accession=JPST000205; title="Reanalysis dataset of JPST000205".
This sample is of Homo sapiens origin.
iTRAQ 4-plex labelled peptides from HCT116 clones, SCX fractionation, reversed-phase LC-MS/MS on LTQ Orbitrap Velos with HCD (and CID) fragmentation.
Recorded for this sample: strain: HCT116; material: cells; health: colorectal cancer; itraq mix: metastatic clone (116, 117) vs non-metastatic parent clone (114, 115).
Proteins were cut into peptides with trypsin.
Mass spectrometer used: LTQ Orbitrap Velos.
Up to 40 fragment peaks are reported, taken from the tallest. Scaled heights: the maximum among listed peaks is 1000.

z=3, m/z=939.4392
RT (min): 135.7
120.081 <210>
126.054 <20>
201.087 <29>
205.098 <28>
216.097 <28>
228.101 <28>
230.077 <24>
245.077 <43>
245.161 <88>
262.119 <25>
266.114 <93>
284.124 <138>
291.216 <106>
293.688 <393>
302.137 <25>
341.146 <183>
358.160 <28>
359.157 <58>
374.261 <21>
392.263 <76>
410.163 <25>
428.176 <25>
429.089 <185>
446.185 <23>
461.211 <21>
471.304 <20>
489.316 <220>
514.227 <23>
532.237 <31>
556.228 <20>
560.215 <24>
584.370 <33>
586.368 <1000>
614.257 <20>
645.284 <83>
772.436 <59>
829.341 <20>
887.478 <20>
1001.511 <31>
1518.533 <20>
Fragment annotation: y1 +K(+144.10) at 291.216, y2 +T at 392.263, y3 +P at 489.316, y3++ at 245.161, y4 +P at 586.368, y4++ at 293.688, y6 +GE at 772.436, y8 +ND at 1001.511, b2 +(+42.01)-AS at 201.087, b3 +T at 302.137, b4 +G at 359.157, b5 +S at 446.185, b7 +QA at 645.284, y3-H2O at 471.304, b3-H2O at 284.124, b4-H2O at 341.146, b5-H2O at 428.176, b9-H2O at 829.341, int(FG) at 205.098, int(SQ) at 216.097, int(ND) at 230.077, int(DE) at 245.077, int(FN) at 262.119, int(IDE) at 358.160, imm F at 120.081
Proposed sequence: (+42.01)-ASTGSQASDIDEIFGFFNDGEPPTK(+144.10)
How sure: 0.90
Formula: C121[13C]3H182N29[15N]O45; Theoretical neutral mass: 2815.2946 Da; Error: +0.4 ppm; Explained intensity: 83%; Backbone bonds with an ion: 11 of 24; Protein: Protein FAM118B (FAM118B, Q9BPY3); Precursor neutral mass: 2815.296 Da; Order taken from the database: A1-S2, Q6-A7, S8-F17, N18-D19, G20-E21